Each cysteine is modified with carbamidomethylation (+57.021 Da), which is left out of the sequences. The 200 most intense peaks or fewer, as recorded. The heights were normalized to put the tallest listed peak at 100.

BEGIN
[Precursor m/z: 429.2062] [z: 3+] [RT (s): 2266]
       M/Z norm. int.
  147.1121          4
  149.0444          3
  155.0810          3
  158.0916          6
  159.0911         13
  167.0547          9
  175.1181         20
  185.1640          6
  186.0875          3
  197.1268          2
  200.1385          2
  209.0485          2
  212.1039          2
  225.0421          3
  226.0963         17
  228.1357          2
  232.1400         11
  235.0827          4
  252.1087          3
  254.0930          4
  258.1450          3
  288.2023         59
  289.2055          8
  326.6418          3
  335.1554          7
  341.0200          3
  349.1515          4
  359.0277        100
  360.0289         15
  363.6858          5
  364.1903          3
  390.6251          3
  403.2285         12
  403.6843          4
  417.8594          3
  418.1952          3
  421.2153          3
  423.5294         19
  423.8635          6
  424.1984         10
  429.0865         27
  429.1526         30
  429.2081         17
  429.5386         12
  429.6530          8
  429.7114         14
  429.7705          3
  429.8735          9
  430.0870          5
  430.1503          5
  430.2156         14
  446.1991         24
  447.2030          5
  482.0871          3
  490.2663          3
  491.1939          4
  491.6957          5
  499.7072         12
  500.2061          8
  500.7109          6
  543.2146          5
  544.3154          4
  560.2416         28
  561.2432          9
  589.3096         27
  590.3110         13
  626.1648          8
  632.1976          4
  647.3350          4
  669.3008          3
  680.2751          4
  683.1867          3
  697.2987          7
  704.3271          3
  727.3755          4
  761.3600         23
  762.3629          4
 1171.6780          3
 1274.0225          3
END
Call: RSSDNHWDLR (99%)
Formula: C53H80N20O18
Calculated monoisotopic mass: 1284.5959 Da
Precursor error: +0.6 ppm
Share of listed intensity explained: 47%
Bond coverage: 6 of 9
Peak annotations: 158.0916 = y1-NH3, 159.0911 = immonium W, 175.1181 = y1, 252.1087 = int. NH, 288.2023 = y2, 289.2055 = y2 isotope, 349.1515 = b6 2+, 363.6858 = y5 2+, 364.1903 = y5 2+ isotope, 403.2285 = y3, 423.5294 = p-NH3 3+, 423.8635 = p-NH3 3+ isotope, 424.1984 = p-NH3 3+ 2nd isotope, 429.2081 = p 3+, 429.5386 = p 3+ isotope, 446.1991 = b4, 447.2030 = b4 isotope, 491.1939 = b8-NH3 2+, 491.6957 = b8-NH3 2+ isotope, 499.7072 = b8 2+, 500.2061 = b8 2+ isotope, 500.7109 = b8 2+ 2nd isotope, 543.2146 = b5-NH3, 560.2416 = b5, 561.2432 = b5 isotope, 589.3096 = y4, 590.3110 = y4 isotope, 669.3008 = a6, 680.2751 = b6-NH3, 697.2987 = b6

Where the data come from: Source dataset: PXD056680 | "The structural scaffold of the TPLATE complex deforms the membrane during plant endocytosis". Sample from Arabidopsis thaliana. Enzymatic digestion was performed using trypsin.